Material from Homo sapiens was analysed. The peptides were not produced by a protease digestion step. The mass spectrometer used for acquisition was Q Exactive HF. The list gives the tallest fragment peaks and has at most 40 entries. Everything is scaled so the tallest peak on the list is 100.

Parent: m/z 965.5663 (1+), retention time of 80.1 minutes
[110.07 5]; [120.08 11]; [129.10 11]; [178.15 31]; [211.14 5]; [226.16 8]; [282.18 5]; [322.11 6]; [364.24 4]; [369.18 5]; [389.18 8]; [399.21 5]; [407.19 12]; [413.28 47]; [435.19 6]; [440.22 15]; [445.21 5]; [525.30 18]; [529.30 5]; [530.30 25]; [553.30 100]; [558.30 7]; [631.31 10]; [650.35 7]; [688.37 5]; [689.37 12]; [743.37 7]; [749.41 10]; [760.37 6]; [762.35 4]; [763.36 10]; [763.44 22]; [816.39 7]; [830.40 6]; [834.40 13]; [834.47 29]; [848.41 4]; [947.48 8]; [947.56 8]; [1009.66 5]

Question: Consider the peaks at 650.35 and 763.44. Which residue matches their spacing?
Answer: Taking the difference yields 113.09, in agreement with leucine or isoleucine (L/I), residue mass 113.08.

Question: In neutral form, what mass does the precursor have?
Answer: Neutral mass = 1 × (m/z − 1.00728) = 964.559 Da.

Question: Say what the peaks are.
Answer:
ion	m/z
y4	413.28
b3	369.18
b4	440.22
b5	553.30
b6	650.35
b7	763.44
b8	834.47
a5	525.30
p-H2O	947.56
IP internal	211.14
AIP internal	282.18

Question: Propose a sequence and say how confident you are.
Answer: (pyro)-QEKAIPLAL
Est. probability: 0.99

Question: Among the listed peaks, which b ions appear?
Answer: b3, b4, b5, b6, b7 and b8.